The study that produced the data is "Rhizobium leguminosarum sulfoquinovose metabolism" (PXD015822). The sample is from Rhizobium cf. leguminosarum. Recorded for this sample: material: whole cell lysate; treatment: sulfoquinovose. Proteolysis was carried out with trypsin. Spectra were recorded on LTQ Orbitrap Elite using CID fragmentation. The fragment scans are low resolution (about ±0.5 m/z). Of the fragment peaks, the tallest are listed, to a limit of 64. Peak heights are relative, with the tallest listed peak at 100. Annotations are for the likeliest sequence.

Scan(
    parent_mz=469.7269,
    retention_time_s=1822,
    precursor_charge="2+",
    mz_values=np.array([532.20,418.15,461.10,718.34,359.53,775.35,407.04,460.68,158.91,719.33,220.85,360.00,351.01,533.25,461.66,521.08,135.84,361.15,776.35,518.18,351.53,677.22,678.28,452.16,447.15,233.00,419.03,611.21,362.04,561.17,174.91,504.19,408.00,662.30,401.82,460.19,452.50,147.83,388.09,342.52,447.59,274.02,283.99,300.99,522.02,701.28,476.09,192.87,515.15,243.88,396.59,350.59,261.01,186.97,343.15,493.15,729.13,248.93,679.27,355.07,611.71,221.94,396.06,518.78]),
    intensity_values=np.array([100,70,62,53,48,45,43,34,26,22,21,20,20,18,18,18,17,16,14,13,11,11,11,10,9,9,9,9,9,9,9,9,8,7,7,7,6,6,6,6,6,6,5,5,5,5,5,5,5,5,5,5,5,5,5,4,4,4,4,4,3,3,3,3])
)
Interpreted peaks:
ion	m/z
y1 +R	174.91
y2 +V	274.02
y4 +GS	418.15
y5 +N	532.20
y6 +W	718.34
y6 2+	359.53
y7 +G	775.35
b2 +YG	220.85
b3 +W	407.04
b4 +N	521.08
y3-H2O	343.15
y5-NH3	515.15
y6-NH3	701.28
b4-NH3	504.19
b5-NH3	561.17
a4	493.15
prec-H2O 2+	461.10
Imm-W	158.91
b3 isotope	408.00
y4 isotope	419.03
b4 isotope	522.02
y5 isotope	533.25
y6 isotope	719.33
y7 isotope	776.35
Best candidate: YGWNGSVR
Estimated probability: 0.99
Elemental formula: C42H59N13O12; Calculated mass: 937.4406 Da; Precursor mass error: -1.5 ppm; Explained intensity: 64%; Bond coverage: 6 of 7; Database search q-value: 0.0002; Stretches of unproven order: G5-S6